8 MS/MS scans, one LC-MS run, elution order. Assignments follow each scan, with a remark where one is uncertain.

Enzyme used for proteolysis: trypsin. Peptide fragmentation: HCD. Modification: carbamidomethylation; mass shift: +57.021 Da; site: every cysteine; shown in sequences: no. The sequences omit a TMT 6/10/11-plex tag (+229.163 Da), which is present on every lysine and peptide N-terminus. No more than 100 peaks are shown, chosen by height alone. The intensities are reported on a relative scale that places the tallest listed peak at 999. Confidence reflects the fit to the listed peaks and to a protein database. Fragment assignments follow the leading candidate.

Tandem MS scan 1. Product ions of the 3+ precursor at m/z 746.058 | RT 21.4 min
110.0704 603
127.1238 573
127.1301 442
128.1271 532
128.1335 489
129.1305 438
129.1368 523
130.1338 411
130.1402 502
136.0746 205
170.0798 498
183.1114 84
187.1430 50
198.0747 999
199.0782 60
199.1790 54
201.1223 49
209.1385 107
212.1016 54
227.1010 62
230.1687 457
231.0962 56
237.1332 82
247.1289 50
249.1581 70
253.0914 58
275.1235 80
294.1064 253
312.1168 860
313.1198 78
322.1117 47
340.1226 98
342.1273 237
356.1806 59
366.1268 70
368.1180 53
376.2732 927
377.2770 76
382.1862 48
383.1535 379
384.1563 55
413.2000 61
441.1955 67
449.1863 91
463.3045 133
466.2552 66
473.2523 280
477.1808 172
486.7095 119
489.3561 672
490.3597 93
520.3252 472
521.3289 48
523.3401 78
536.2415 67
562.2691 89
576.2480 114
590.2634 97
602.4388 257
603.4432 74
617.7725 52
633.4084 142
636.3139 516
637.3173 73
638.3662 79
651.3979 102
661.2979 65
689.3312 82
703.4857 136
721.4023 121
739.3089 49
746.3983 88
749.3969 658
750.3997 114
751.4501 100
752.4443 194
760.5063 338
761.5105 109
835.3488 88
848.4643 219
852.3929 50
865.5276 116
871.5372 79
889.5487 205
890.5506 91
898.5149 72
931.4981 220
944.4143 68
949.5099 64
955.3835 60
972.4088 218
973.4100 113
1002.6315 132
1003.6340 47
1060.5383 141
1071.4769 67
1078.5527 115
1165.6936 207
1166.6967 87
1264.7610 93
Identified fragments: -
Proposed sequence: unknown
Precursor neutral mass: 2235.152 Da

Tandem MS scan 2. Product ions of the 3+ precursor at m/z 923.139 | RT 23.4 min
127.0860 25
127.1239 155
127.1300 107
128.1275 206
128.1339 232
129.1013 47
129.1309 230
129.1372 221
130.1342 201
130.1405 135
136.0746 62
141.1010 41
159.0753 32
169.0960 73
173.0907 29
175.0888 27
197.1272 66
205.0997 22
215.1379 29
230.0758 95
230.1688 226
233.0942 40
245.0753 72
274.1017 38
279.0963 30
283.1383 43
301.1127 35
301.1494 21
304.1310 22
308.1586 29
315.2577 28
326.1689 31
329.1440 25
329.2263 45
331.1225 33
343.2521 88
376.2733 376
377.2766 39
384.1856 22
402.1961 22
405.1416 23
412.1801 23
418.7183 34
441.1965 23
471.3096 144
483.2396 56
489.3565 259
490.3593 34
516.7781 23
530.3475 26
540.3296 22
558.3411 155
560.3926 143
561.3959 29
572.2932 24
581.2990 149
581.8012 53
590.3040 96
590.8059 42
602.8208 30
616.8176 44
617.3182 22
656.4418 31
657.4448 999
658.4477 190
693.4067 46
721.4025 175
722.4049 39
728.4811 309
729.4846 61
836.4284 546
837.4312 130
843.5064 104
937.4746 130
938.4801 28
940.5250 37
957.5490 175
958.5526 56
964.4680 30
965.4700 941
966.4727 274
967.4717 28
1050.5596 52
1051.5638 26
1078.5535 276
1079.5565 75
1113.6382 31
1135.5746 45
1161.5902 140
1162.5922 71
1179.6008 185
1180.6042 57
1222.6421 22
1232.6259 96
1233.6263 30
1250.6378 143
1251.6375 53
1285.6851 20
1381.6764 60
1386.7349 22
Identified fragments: 376.2733 y1 +K; 489.3565 y2 +L; 560.3926 y3 +A; 657.4448 y4 +P; 329.2263 y4^2+; 728.4811 y5 +A; 843.5064 y6 +D; 957.5490 y7 +N; 1113.6382 y9 +GV; 1285.6851 y11 +GD; 1386.7349 y12 +T; 343.2521 b1 +L; 471.3096 b2 +Q; 558.3411 b3 +S; 721.4025 b4 +Y; 836.4284 b5 +D; 965.4700 b6 +E; 1078.5535 b7 +I; 1179.6008 b8 +T; 1250.6378 b9 +A; 1381.6764 b10 +M; 940.5250 y7-17; 540.3296 b3-18; 1161.5902 b8-18; 1232.6259 b9-18; 315.2577 a1; 530.3475 a3; 693.4067 a4; 937.4746 a6; 1050.5596 a7; 1222.6421 a9; 141.1010 int. AP-28; 159.0753 int. TG; 169.0960 int. AP; 173.0907 int. TA; 197.1272 int. IT-18; 205.0997 int. MT-28; 215.1379 int. IT; 230.0758 int. ND; 233.0942 int. MT; 245.0753 int. DE; 274.1017 int. TGD; 279.0963 int. YD; 301.1127 int. NDA; 304.1310 int. TAM; 329.1440 int. VND; 331.1225 int. TGDG; 405.1416 int. MTGD; 136.0746 immonium Y; 230.1688 intact tag; 127.1239 reporter; 127.1300 reporter; 128.1275 reporter; 128.1339 reporter; 129.1309 reporter; 129.1372 reporter; 130.1342 reporter; 130.1405 reporter; 377.2766 y1 iso1; 490.3593 y2 iso1; 561.3959 y3 iso1; 658.4477 y4 iso1; 722.4049 b4 iso1; 729.4846 y5 iso1; 837.4312 b5 iso1; 938.4801 a6 iso1; 958.5526 y7 iso1; 966.4727 b6 iso1; 967.4717 b6 iso2; 1051.5638 a7 iso1; 1079.5565 b7 iso1; 1162.5922 b8-18 iso1; 1180.6042 b8 iso1; 1233.6263 b9-18 iso1; 1251.6375 b9 iso1
Proposed sequence: LQSYDEITAMTGDGVNDAPALK - confident
Modifications: only the fixed ones
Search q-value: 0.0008
Precursor neutral mass: 2766.395 Da
Order not fixed by the main ion series: G12-D13, G14-V15

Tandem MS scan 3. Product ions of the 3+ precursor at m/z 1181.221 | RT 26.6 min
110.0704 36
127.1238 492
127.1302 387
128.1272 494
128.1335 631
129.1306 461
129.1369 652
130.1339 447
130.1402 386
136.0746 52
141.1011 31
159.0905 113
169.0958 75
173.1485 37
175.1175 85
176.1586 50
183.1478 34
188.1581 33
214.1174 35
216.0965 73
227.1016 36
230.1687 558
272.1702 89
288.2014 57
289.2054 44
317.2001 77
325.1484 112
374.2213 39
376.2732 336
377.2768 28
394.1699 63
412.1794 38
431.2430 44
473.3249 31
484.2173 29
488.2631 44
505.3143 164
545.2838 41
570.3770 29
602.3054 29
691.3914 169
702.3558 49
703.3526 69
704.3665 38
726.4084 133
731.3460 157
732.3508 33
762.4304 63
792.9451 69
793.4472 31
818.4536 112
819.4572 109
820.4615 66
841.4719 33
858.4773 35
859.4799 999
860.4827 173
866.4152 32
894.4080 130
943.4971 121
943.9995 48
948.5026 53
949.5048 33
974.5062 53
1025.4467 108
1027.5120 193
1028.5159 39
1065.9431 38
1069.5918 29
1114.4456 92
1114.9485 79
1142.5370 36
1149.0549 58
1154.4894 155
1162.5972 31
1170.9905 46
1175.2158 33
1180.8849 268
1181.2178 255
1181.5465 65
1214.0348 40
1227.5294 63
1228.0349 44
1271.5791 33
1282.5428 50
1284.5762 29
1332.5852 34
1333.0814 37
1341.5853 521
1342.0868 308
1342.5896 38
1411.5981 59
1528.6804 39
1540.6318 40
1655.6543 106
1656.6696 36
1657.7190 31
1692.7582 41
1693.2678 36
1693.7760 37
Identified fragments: 376.2732 y1 +K; 505.3143 y2 +E; 691.3914 y3 +W; 762.4304 y4 +A; 859.4799 y5 +P; 974.5062 y6 +D; 792.9451 y11^2+; 943.4971 y13^2+ +WD; 1284.5762 b18^2+; 841.4719 y5-18; 317.2001 a1; 1175.2158 precursor-18^3+; 1181.2178 precursor^3+; 484.2173 int. PAWE; 136.0746 immonium Y; 159.0905 immonium W; 230.1687 intact tag; 127.1238 reporter; 127.1302 reporter; 128.1272 reporter; 128.1335 reporter; 129.1306 reporter; 129.1369 reporter; 130.1339 reporter; 130.1402 reporter; 377.2768 y1 iso1; 793.4472 y11^2+ iso1; 860.4827 y5 iso1; 943.9995 y13^2+ iso1; 1181.5465 precursor^3+ iso1
Proposed sequence: DEDEYM[+15.9949]IQEEEWDRDLLLDPAWEK - fairly confident
Modifications: oxidation on M6
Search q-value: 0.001
Precursor neutral mass: 3540.641 Da
Order not fixed by the main ion series: D1-E11, W12-D13, R14-L18

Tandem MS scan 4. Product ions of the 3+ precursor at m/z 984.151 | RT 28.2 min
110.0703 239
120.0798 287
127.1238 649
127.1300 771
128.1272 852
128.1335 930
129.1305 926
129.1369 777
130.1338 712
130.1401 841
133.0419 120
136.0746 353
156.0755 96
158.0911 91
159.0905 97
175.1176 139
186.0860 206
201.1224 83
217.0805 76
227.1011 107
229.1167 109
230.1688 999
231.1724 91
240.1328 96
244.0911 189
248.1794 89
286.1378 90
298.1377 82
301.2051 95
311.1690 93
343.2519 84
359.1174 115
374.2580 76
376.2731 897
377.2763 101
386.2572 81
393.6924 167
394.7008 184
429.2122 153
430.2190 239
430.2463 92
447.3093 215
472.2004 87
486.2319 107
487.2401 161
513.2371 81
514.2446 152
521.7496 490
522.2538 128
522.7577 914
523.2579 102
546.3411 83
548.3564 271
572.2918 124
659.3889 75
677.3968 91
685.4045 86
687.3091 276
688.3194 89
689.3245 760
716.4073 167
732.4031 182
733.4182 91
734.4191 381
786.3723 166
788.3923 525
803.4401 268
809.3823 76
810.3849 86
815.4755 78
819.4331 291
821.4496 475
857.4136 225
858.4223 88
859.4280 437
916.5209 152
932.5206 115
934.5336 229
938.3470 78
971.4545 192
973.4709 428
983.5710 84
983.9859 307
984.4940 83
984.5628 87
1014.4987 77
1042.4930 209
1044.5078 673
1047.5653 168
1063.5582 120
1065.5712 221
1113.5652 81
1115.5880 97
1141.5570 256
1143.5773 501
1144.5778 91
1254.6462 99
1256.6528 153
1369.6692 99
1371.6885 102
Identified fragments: -
Proposed sequence: unassigned
Precursor neutral mass: 2949.431 Da

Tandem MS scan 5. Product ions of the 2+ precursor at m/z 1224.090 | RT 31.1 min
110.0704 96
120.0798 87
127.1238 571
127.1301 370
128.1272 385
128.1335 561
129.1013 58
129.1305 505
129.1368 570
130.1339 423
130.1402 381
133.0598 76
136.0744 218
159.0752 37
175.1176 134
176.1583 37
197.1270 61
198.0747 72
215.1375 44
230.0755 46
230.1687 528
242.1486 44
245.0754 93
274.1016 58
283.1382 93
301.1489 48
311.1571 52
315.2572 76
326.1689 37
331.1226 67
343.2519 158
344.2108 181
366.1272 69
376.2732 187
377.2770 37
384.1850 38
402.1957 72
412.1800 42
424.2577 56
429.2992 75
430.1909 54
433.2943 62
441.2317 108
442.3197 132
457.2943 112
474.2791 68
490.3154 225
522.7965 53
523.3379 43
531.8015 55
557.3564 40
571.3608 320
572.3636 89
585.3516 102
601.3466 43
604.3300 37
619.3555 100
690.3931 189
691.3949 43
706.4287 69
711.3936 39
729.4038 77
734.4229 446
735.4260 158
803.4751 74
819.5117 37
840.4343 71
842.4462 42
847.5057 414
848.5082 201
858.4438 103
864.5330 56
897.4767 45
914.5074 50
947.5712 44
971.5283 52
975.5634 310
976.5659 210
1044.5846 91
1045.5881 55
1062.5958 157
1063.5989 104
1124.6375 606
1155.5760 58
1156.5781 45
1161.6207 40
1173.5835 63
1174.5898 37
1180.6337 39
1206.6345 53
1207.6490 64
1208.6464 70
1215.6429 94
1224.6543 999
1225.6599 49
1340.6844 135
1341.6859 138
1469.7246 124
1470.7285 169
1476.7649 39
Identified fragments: 133.0598 y1 +N; 343.2519 b1 +I; 442.3197 b2 +V; 571.3608 b3 +E; 734.4229 b4 +Y; 847.5057 b5 +L; 975.5634 b6 +Q; 1062.5958 b7 +S; 1340.6844 b9 +YD; 1469.7246 b10 +E; 1044.5846 b7-18; 1207.6490 b8-18; 315.2572 a1; 706.4287 a4; 819.5117 a5; 947.5712 a6; 230.0755 int. GDG; 274.1016 int. TGD; 331.1226 int. TGDG; 366.1272 int. SYD; 136.0744 immonium Y; 230.1687 intact tag; 127.1238 reporter; 127.1301 reporter; 128.1272 reporter; 128.1335 reporter; 129.1305 reporter; 129.1368 reporter; 130.1339 reporter; 130.1402 reporter; 572.3636 b3 iso1; 735.4260 b4 iso1; 848.5082 b5 iso1; 976.5659 b6 iso1; 1045.5881 b7-18 iso1; 1063.5989 b7 iso1; 1208.6464 b8-18 iso1; 1341.6859 b9 iso1; 1470.7285 b10 iso1
Proposed sequence: IVEYLQSYDEITAMTGDGVN - confident
Modifications: only the fixed ones
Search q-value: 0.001
Precursor neutral mass: 2446.165 Da
Order not fixed by the main ion series: Y8-D9, I11-V19

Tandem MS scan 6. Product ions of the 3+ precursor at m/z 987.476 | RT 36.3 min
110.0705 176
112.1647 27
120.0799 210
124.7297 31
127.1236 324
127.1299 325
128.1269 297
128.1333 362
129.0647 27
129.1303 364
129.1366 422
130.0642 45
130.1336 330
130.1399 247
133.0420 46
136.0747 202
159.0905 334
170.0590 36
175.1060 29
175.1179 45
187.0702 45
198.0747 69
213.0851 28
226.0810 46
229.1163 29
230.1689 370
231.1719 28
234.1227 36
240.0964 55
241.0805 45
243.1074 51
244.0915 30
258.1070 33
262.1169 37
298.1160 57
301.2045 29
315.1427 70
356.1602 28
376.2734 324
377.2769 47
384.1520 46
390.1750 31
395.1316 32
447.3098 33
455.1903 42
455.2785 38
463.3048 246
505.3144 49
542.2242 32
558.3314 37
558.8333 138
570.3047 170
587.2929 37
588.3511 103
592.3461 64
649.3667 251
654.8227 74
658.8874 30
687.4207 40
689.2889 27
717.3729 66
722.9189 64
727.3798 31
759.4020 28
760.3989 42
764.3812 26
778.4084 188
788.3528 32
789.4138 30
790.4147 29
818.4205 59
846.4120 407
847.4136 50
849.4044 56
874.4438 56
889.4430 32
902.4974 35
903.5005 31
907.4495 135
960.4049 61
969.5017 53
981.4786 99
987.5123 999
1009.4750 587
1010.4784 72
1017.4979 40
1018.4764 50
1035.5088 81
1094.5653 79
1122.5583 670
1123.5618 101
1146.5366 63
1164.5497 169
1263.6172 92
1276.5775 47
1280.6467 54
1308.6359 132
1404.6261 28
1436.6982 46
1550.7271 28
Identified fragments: 376.2734 y1 +K; 463.3048 y2 +S; 592.3461 y3 +E; 649.3667 y4 +G; 778.4084 y5 +E; 907.4495 y6 +E; 1035.5088 y7 +Q; 1164.5497 y8 +E; 1263.6172 y9 +V; 455.2785 b2 +PQ; 570.3047 b3 +D; 717.3729 b4 +F; 846.4120 b5 +E; 1009.4750 b6 +Y; 1122.5583 b7 +I; 1308.6359 b8 +W; 1436.6982 b9 +Q; 1550.7271 b10 +N; 760.3989 y5-18; 889.4430 y6-18; 1017.4979 y7-18; 1018.4764 y7-17; 1146.5366 y8-18; 818.4205 a5; 1094.5653 a7; 1280.6467 a8; 981.4786 precursor-18^3+; 187.0702 int. EG; 229.1163 int. VE; 234.1227 int. NF-28; 240.0964 int. EQ-18; 243.1074 int. QN; 244.0915 int. QD; 258.1070 int. EQ; 262.1169 int. NF; 315.1427 int. WQ; 390.1750 int. QNF; 120.0799 immonium F; 136.0747 immonium Y; 159.0905 immonium W; 230.1689 intact tag; 127.1236 reporter; 127.1299 reporter; 128.1269 reporter; 128.1333 reporter; 129.1303 reporter; 129.1366 reporter; 130.1336 reporter; 130.1399 reporter; 231.1719 intact tag iso1; 377.2769 y1 iso1; 847.4136 b5 iso1; 1010.4784 b6 iso1; 1123.5618 b7 iso1
Proposed sequence: PQDFEYIWQNFVEQEEGESK - tentative or PQDFEYLWQNFVEQEEGESK - tentative
These differ only by I and L, which have the same mass.
Precursor neutral mass: 2959.406 Da

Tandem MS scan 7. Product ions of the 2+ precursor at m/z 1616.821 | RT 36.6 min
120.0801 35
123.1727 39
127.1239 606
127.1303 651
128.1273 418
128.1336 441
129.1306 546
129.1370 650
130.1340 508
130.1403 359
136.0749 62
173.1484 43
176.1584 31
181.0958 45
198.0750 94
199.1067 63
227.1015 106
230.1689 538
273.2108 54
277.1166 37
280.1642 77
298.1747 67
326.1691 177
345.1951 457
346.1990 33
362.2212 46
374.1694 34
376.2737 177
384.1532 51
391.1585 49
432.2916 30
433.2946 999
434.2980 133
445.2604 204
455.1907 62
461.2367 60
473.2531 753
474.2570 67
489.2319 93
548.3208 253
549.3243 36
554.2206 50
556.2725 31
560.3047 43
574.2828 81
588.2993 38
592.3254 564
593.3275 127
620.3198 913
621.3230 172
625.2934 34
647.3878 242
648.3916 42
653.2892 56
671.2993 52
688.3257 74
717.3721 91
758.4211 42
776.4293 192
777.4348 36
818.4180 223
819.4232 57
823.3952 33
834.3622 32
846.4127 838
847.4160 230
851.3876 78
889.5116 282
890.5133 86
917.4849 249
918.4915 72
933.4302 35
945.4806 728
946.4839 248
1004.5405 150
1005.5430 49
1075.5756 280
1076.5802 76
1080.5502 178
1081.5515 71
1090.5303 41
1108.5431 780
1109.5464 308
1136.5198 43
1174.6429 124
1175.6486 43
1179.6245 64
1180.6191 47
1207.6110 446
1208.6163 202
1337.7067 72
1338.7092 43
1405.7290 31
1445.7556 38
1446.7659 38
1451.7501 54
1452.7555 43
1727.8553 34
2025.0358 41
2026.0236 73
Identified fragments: 376.2737 y1 +K; 433.2946 y2 +G; 548.3208 y3 +D; 647.3878 y4 +V; 776.4293 y5 +E; 889.5116 y6 +I; 1004.5405 y7 +D; 1075.5756 y8 +A; 1174.6429 y9 +V; 1337.7067 y10 +Y; 1451.7501 y11 +N; 1727.8553 y13 +FE; 2025.0358 y16 +PTV; 345.1951 b1 +D; 473.2531 b2 +Q; 620.3198 b3 +F; 717.3721 b4 +P; 846.4127 b5 +E; 945.4806 b6 +V; 1108.5431 b7 +Y; 1207.6110 b8 +V; 758.4211 y5-18; 1090.5303 b7-18; 445.2604 a2; 592.3254 a3; 818.4180 a5; 917.4849 a6; 1080.5502 a7; 181.0958 int. PT-18; 199.1067 int. PT; 227.1015 int. PE; 277.1166 int. FE; 280.1642 int. VPT-18; 298.1747 int. VPT; 326.1691 int. PEV; 374.1694 int. FPE; 391.1585 int. FEN; 461.2367 int. YVPT; 489.2319 int. PEVY; 554.2206 int. FENY; 574.2828 int. PTVFE; 588.2993 int. PEVYV; 688.3257 int. PTVFEN; 120.0801 immonium F; 136.0749 immonium Y; 230.1689 intact tag; 127.1239 reporter; 127.1303 reporter; 128.1273 reporter; 128.1336 reporter; 129.1306 reporter; 129.1370 reporter; 130.1340 reporter; 130.1403 reporter; 346.1990 b1 iso1; 434.2980 y2 iso1; 474.2570 b2 iso1; 549.3243 y3 iso1; 593.3275 a3 iso1; 621.3230 b3 iso1; 648.3916 y4 iso1; 777.4348 y5 iso1; 819.4232 a5 iso1; 847.4160 b5 iso1; 890.5133 y6 iso1; 918.4915 a6 iso1; 946.4839 b6 iso1; 1005.5430 y7 iso1; 1076.5802 y8 iso1; 1081.5515 a7 iso1; 1109.5464 b7 iso1; 1175.6486 y9 iso1; 1208.6163 b8 iso1; 1338.7092 y10 iso1; 1452.7555 y11 iso1; 2026.0236 y16 iso1
Proposed sequence: DQFPEVYVPTVFENYVADIEVDGK via the M+1 peak - confident
Modifications: only the fixed ones
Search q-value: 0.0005
Precursor neutral mass: 3231.627 Da (M+1 peak)
Order not fixed by the main ion series: P9-V11, F12-E13

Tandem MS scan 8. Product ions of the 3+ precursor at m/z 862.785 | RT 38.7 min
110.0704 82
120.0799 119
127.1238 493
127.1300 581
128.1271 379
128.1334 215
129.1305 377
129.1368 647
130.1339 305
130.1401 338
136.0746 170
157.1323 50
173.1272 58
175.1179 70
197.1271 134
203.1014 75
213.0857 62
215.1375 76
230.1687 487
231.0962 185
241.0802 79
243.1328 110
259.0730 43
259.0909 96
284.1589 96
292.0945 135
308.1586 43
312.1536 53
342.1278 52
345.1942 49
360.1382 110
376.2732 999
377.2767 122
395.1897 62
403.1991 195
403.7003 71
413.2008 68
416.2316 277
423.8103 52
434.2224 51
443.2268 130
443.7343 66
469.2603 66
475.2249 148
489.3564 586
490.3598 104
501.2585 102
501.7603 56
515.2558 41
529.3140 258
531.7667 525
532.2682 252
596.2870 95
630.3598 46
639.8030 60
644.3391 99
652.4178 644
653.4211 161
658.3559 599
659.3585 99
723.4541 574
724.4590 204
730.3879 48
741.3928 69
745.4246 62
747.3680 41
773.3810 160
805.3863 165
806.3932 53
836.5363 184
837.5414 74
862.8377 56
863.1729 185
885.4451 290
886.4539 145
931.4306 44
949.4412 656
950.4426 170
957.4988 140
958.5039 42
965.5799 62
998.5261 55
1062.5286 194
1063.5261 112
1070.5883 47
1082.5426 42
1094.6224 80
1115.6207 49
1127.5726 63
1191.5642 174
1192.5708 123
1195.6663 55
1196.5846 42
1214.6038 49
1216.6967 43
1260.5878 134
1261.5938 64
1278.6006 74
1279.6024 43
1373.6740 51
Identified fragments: 376.2732 y1 +K; 489.3564 y2 +L; 652.4178 y3 +Y; 723.4541 y4 +A; 836.5363 y5 +L; 965.5799 y6 +E; 1094.6224 y7 +E; 1195.6663 y8 +T; 416.2316 b2 +AD; 529.3140 b3 +L; 658.3559 b4 +E; 949.4412 b6 +M[+31.9898]Q; 1062.5286 b7 +I; 1191.5642 b8 +E; 1278.6006 b9 +S; 931.4306 b6-18; 1260.5878 b9-18; 1373.6740 b10-18; 630.3598 a4; 197.1271 int. LT-18; 203.1014 int. TE-28; 213.0857 int. TE-18; 215.1375 int. LT; 231.0962 int. TE; 241.0802 int. EE-18; 243.1328 int. LE; 259.0909 int. EE; 292.0945 int. M[+31.9898]Q; 342.1278 int. TEE-18; 360.1382 int. TEE; 136.0746 immonium Y; 230.1687 intact tag; 127.1238 reporter; 127.1300 reporter; 128.1271 reporter; 128.1334 reporter; 129.1305 reporter; 129.1368 reporter; 130.1339 reporter; 130.1401 reporter; 377.2767 y1 iso1; 490.3598 y2 iso1; 653.4211 y3 iso1; 659.3585 b4 iso1; 724.4590 y4 iso1; 837.5414 y5 iso1; 950.4426 b6 iso1; 1063.5261 b7 iso1; 1192.5708 b8 iso1; 1261.5938 b9-18 iso1; 1279.6024 b9 iso1
Proposed sequence: ADLEM[+31.9898]QIESLTEELAYLK - fairly confident
Modifications: dioxidation on M5
Precursor neutral mass: 2585.333 Da
Order not fixed by the main ion series: A1-D2, M5-Q6